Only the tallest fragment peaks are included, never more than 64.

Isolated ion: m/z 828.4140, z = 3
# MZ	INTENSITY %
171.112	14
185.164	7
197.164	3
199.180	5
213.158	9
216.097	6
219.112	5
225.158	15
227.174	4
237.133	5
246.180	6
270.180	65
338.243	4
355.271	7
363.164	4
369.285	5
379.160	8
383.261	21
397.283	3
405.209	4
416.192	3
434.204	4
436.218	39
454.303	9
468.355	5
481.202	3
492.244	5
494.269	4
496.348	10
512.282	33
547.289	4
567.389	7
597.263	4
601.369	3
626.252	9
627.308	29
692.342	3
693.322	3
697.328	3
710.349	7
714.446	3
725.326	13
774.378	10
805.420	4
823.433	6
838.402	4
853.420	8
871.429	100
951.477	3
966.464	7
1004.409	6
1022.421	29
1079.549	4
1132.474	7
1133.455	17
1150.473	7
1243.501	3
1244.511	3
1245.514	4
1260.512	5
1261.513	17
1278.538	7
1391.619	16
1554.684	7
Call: GLVLIAFSQYLQQC(triox)PFDEHVK [highly likely, 90%]
PTMs: trioxidation on C14
Elemental formula: C113H171N27O34S
Theoretical neutral mass: 2482.2202 Da
Precursor error: -0.0 ppm
Taxon: Bos taurus
Measured neutral mass: 2482.220 Da
Annotated peaks:
* 171.112 = b_2
* 185.164 = int(LV-CO)
* 199.180 = int(LI-CO)
* 213.158 = int(LV)
* 216.097 = int(SQ)
* 219.112 = int(AF)
* 227.174 = int(LI)
* 237.133 = int(HV)
* 246.180 = y_2
* 270.180 = b_3
* 355.271 = a_4
* 363.164 = int(FSQ)
* 379.160 = int(SQY)
* 383.261 = b_4
* 405.209 = int(QYL)
* 434.204 = int(AFSQ)
* 436.218 = y_7²⁺
* 468.355 = a_5
* 481.202 = int(DEHV)
* 492.244 = int(SQYL)
* 494.269 = y_4-H2O
* 496.348 = b_5
* 512.282 = y_4
* 567.389 = b_6
* 626.252 = int(PFDEH)
* 627.308 = y_5
* 714.446 = b_7
* 725.326 = int(PFDEHV)
* 774.378 = y_6
* 853.420 = y_7-H2O
* 871.429 = y_7
* 1004.409 = y_8-H2O
* 1022.421 = y_8
* 1132.474 = y_9-H2O
* 1133.455 = y_9-NH3
* 1150.473 = y_9
* 1261.513 = y_10-NH3
* 1278.538 = y_10
* 1391.619 = y_11
* 1554.684 = y_12

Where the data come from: This sample is of Homo sapiens origin. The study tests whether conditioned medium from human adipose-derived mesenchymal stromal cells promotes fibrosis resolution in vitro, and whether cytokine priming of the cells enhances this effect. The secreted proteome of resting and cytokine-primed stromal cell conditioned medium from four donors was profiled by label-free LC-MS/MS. Recorded for this sample: strain: adipose-derived mesenchymal stromal cells; material: conditioned medium; treatment: none (resting); extract: proteins retained on 3 kDa filter. The digest was prepared with trypsin. The mass spectrometer used for acquisition was Orbitrap Fusion.